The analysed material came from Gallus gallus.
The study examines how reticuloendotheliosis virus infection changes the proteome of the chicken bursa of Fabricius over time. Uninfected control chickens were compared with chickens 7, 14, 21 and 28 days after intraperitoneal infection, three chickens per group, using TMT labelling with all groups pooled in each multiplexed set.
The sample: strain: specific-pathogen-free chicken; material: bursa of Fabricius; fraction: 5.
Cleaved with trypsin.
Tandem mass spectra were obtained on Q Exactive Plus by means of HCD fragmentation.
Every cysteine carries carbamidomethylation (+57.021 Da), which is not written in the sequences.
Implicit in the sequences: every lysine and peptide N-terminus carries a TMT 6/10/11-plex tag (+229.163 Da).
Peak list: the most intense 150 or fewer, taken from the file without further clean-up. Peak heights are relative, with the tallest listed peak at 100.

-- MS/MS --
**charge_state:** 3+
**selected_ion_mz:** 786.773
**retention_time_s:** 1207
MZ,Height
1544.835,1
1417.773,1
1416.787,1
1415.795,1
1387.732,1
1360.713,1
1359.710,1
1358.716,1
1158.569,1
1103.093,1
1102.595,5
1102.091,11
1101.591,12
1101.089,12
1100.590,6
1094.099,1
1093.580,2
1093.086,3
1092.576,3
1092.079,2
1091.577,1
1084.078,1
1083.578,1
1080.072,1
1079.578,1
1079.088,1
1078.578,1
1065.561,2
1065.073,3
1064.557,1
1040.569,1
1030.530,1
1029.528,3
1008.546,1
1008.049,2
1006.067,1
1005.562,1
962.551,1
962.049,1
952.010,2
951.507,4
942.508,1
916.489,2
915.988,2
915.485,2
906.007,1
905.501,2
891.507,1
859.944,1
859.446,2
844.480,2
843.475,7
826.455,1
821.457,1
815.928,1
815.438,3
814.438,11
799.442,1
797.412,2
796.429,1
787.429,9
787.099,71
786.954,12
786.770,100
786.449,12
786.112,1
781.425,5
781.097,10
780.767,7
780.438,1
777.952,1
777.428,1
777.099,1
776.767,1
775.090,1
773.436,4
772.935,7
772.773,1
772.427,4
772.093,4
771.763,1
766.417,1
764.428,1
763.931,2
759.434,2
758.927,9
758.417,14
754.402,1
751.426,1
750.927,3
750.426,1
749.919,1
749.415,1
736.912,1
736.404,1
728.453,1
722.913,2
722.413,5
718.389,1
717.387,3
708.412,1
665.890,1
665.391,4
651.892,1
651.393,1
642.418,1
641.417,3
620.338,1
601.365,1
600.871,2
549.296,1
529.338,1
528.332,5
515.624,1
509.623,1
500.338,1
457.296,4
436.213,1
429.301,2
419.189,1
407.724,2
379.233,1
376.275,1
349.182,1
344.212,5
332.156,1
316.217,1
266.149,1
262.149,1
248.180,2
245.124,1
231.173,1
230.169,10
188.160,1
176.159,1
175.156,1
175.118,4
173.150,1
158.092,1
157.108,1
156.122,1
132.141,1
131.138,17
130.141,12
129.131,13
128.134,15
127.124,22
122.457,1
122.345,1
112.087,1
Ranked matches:
  NLALSDKENTPPALSSSR, firm
Modified residues: only the fixed ones; Chemical formula: C95[13C]8H174N26[15N]2O34; Calculated mass: 2357.2956 Da; Intensity explained: 75%; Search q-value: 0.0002; Protein: Ribonucleoside-diphosphate reductase subunit M2 (RRM2, E1BXP4); Position in protein: 22-39; Observed mass: 2357.297 Da; Residues whose order the peaks leave open: none
Labelled peaks: R-NH3 immonium 112.087; tag reporter 127.124; tag reporter 128.134; tag reporter 129.131; tag reporter 130.141; tag reporter 131.138; tag reporter isotope 132.141; y1-H2O 157.108; y1-NH3 158.092; y1 175.118; cleaved tag 230.169; cleaved tag isotope 231.173; y2-NH3 245.124; y2 262.149; y5-H2O++ 266.149; a1 316.217; y3-NH3 332.156; b1 344.212; y3 349.182; internal PPAL 379.233; y8++ 407.724; y4-NH3 419.189; a2 429.301; y4 436.213; b2 457.296; a3 500.338; b3 528.332; b3 isotope 529.338; y5 549.296; b7++ 600.871; y6 620.338; b4 641.417; b4 isotope 642.418; b8++ 665.391; b8++ isotope 665.890; y7 717.387; y7 isotope 718.389; b9++ 722.413; b9++ isotope 722.913; b5 728.453; y12-H2O++ 749.415; y12-H2O++ isotope 749.919; y12-H2O++ 2nd isotope 750.426; y12++ 758.417; b10-H2O++ 763.931; b10-H2O++ isotope 764.428; b10++ 772.935; b10++ isotope 773.436; precursor-H2O+++ 780.767; precursor-H2O+++ isotope 781.097; precursor-H2O+++ 2nd isotope 781.425; precursor+++ 786.770; precursor+++ isotope 787.099; precursor+++ 2nd isotope 787.429; y8-H2O 796.429; y8-NH3 797.412; y8 814.438; y8 isotope 815.438; y13++ 815.928; b11++ 821.457; b6-NH3 826.455; b6 843.475; b6 isotope 844.480; y14++ 859.446; y14++ isotope 859.944; b13++ 905.501; b13++ isotope 906.007; y9 915.485; y9 isotope 916.489; y16-H2O++ 942.508; y16++ 951.507; y16++ isotope 952.010; b14++ 962.049; b14++ isotope 962.551; b15++ 1005.562; b15++ isotope 1006.067; y17++ 1008.049; y17++ isotope 1008.546; y10 1029.528; y10 isotope 1030.530; b16-NH3++ 1040.569; y11 1158.569